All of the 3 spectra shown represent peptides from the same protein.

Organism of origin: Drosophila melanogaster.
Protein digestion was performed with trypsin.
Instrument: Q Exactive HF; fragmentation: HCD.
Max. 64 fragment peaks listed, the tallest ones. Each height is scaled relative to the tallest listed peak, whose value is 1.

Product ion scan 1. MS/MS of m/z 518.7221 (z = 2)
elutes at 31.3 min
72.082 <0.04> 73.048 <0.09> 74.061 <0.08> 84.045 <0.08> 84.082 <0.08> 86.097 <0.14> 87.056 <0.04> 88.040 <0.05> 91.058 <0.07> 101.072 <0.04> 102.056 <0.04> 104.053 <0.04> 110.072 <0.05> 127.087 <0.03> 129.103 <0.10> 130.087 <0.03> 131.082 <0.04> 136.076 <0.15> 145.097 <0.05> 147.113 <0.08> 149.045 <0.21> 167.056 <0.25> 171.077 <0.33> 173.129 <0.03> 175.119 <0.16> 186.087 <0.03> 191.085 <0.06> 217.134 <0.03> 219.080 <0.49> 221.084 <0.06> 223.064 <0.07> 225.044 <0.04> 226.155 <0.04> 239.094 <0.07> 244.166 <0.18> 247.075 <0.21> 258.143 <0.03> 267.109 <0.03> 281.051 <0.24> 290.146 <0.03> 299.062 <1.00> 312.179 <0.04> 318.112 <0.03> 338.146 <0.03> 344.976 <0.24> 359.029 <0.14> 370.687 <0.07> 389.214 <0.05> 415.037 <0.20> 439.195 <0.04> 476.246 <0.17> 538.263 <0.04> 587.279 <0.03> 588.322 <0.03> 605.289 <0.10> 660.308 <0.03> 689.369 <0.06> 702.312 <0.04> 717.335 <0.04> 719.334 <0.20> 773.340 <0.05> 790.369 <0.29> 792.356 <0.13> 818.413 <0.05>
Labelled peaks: y1+ (175.119) | y2+ (290.146) | y3+ (389.214) | y4+ (476.246) | y5+ (605.289) | y6+ (719.334) | y7+ (790.369) | b2+ (247.075) | b3+ (318.112) | y5-H2O+ (587.279) | y6-NH3+ (702.312) | y7-NH3+ (773.340) | a1+ (88.040) | a2+ (219.080) | V immonium (72.082) | E-H2O immonium (84.045) | N immonium (87.056) | E immonium (102.056) | M immonium (104.053)
Best candidate: DMANESVDR (high)

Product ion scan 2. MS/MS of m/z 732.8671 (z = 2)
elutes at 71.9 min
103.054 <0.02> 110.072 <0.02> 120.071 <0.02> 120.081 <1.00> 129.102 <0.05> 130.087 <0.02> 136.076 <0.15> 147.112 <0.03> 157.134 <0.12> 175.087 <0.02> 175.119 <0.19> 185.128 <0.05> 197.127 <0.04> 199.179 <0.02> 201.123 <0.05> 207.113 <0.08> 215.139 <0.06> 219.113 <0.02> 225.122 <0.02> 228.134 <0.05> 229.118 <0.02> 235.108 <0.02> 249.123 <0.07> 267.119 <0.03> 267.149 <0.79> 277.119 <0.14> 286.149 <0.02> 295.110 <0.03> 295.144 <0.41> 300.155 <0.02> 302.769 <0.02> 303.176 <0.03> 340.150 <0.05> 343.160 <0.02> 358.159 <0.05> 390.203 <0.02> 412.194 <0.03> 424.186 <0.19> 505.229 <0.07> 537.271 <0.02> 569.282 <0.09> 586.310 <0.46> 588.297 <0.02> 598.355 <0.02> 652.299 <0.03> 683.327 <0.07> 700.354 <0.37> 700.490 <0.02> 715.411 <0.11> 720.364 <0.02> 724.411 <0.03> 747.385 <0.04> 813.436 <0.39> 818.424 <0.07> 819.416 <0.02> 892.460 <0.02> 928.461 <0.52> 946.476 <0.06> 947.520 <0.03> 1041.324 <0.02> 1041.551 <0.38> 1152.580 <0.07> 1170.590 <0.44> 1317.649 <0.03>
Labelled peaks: y1+ (175.119) | y2+ (303.176) | y4+ (586.310) | y5+ (700.354) | y6+ (813.436) | y7+ (928.461) | y8+ (1041.551) | y9+ (1170.590) | y10+ (1317.649) | b2+ (295.144) | b3+ (424.186) | b4+ (537.271) | b5+ (652.299) | y2-NH3+ (286.149) | y4-NH3+ (569.282) | y5-NH3+ (683.327) | y9-H2O+ (1152.580) | a2+ (267.149) | int LD-CO (201.123) | int IN (228.134) | int LD (229.118) | int FE-CO (249.123) | int FE (277.119) | int ELD-H2O (340.150) | int DIN (343.160) | int ELD (358.159) | int FEL (390.203) | int FELD (505.229) | F immonium (120.081)
Best candidate: FFELDINPWQR (high)

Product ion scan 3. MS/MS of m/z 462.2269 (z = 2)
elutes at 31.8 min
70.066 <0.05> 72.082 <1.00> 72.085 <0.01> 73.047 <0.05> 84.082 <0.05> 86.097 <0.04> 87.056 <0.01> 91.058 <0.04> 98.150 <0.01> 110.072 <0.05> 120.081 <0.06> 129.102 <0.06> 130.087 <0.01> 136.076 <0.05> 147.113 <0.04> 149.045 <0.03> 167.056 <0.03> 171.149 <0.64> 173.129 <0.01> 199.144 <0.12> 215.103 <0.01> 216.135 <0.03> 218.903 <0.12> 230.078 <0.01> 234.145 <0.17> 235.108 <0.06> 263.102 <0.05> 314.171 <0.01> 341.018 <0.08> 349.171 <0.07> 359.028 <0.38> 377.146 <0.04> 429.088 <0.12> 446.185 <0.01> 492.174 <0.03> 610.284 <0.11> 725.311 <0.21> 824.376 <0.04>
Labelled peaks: y1+ (147.113) | y2+ (234.145) | y3+ (349.171) | y5+ (610.284) | y6+ (725.311) | y7+ (824.376) | b2+ (199.144) | b3+ (314.171) | y1-H2O+ (129.102) | y1-NH3+ (130.087) | y2-H2O+ (216.135) | y4-NH3+ (446.185) | a2+ (171.149) | int VD (215.103) | int ND (230.078) | int DF-CO (235.108) | int DF (263.102) | int DFN (377.146) | int DFND (492.174) | V immonium (72.082) | K-NH3 immonium (84.082) | N immonium (87.056) | F immonium (120.081)
Best candidate: VVDFNDSK (high)

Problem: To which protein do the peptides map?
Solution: GH05406p (mRpS30, Q9VXP3).

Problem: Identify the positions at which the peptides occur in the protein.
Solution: VVDFNDSK (81-88), DMANESVDR (234-242), FFELDINPWQR (516-526).

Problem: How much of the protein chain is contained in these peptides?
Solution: They cover 28 of 557 residues (5%).